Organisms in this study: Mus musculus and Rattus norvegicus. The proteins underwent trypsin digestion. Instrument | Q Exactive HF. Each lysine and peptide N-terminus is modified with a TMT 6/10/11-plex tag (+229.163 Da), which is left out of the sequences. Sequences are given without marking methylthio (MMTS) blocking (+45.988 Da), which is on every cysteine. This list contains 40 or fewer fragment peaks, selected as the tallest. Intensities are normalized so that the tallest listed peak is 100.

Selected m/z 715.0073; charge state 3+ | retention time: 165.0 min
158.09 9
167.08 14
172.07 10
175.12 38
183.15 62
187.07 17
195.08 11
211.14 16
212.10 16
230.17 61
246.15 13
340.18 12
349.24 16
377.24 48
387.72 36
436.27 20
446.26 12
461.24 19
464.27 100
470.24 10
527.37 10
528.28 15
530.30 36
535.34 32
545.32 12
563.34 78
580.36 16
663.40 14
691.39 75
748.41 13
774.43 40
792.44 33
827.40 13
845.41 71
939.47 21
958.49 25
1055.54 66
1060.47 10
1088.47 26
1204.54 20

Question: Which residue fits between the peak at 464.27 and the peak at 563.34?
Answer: Delta = 99.07; match: valine (V) (residue mass 99.07).

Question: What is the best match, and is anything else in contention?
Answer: FSVQTM(ox)CPIEGEGNIAR (0.99)

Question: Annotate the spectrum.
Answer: 175.12 y1 +R, 246.15 y2 +A, 530.30 y5 +GNI, 845.41 y8 +EGE, 958.49 y9 +I, 1055.54 y10 +P, 528.28 y10²⁺, 1204.54 y11 +C, 377.24 b1 +F, 464.27 b2 +S, 563.34 b3 +V, 691.39 b4 +Q, 792.44 b5 +T, 939.47 b6 +M(ox), 1088.47 b7 +C, 158.09 y1-NH3, 827.40 y8-H2O, 446.26 b2-H2O, 545.32 b3-H2O, 774.43 b5-H2O, 349.24 a1, 436.27 a2, 535.34 a3, 663.40 a4, 1060.47 a7, 172.07 internal GN, 183.15 internal PI-CO, 187.07 internal EG, 211.14 internal PI, 340.18 internal PIE, 230.17 intact tag

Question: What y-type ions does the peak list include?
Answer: y1, y2, y5, y8, y9, y10 and y11.